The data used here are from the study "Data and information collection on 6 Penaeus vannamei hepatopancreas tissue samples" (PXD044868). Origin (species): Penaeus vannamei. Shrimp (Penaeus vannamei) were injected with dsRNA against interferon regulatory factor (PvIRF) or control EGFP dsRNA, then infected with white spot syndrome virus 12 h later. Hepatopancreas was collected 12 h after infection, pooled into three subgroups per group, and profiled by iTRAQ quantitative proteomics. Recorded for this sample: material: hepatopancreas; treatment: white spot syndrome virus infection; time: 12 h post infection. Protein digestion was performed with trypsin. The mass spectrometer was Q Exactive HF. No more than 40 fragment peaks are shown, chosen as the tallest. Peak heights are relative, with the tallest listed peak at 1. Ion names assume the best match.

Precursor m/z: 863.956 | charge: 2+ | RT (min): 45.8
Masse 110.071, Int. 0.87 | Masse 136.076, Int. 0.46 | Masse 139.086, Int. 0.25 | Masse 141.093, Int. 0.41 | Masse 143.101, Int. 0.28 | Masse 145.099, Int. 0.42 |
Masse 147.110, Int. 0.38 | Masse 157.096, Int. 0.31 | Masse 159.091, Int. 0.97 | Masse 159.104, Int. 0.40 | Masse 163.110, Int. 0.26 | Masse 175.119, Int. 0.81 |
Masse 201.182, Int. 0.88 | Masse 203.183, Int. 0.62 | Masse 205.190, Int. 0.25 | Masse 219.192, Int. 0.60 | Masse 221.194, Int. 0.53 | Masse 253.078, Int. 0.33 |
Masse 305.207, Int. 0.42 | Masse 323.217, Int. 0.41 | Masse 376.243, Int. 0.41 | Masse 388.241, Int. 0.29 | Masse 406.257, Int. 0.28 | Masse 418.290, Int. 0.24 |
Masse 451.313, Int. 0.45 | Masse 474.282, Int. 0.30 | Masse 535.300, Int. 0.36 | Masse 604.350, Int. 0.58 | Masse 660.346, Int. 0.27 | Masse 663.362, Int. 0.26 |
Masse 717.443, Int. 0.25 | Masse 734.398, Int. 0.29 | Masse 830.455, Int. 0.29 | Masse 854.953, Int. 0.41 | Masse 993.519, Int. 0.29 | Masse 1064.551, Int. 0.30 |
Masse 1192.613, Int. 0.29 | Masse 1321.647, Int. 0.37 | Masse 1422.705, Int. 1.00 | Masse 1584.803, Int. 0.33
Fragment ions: 175.119 y1 +R, 474.282 y3 +LW, 660.346 y5 +GE, 830.455 y7 +AV, 993.519 y8 +Y, 1064.551 y9 +A, 1192.613 y10 +Q, 1321.647 y11 +E, 406.257 b1 +[iTRAQ8plex]-T, 535.300 b2 +E, 663.362 b3 +Q, 734.398 b4 +A, 854.953 p-H2O++, 136.076 Y immonium, 159.091 W immonium
Leading candidate: [iTRAQ8plex]-TEQAYAVGELWR (0.99)
Molecular formula: C71[13C]7H119N20[15N]O23 | Backbone bonds with an ion: 8 of 11 | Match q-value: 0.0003 | Protein: AP-1 complex subunit gamma (C7M84_022542, A0A3R7MKP3) | Location: 473-484 | Order not shown by the fragments: A6-V7, G8-E9, L10-W11